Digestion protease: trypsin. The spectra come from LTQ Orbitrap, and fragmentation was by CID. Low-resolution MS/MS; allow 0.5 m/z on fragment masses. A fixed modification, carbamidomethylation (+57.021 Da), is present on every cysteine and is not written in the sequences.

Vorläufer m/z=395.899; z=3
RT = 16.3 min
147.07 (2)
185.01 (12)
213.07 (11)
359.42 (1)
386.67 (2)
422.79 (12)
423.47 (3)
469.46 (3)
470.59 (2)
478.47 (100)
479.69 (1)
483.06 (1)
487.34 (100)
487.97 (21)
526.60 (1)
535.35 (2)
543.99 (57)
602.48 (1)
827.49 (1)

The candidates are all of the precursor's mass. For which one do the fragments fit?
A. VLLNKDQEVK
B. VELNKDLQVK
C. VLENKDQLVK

C; VLENKDQLVK.

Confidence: confident
Peaks accounted for:
ion	m/z
a2	185.01
b2	213.07
y7^2	422.79
y4-18	469.46
y8-18^2	478.47
y4	487.34
y9^2	543.99
y5	602.48
b7	827.49